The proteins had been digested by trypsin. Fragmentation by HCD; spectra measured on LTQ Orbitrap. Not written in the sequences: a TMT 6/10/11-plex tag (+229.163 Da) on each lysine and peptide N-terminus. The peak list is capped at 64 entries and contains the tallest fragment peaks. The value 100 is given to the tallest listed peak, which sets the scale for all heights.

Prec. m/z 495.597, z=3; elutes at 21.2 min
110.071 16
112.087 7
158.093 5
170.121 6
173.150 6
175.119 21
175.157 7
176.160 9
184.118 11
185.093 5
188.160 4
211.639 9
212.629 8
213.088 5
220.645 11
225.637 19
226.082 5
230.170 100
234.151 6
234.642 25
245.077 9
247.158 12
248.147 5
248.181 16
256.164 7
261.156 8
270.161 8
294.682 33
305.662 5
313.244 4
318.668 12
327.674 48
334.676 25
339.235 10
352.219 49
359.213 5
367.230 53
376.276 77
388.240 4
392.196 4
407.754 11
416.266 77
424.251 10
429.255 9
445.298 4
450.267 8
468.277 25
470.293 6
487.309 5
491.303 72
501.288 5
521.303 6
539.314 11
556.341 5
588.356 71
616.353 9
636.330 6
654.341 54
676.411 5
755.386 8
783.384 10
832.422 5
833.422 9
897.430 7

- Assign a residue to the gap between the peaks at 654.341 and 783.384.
  For a gap of 129.043, the match is glutamate (E), with residue mass 129.043.

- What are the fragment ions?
  376.276  y1
491.303  y2
588.356  y3
294.682  y3++
367.230  b1
184.118  b1++
468.277  b2
234.642  b2++
539.314  b3
270.161  b3++
654.341  b4
327.674  b4++
783.384  b5
392.196  b5++
897.430  b6
450.267  b2-H2O
225.637  b2-H2O++
521.303  b3-H2O
261.156  b3-H2O++
636.330  b4-H2O
318.668  b4-H2O++
339.235  a1
755.386  a5
185.093  internal-PD-CO
213.088  internal-PD
245.077  internal-DE
110.071  imm H
230.170  tag ion

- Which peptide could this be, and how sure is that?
  HTADENPDK, probability 0.99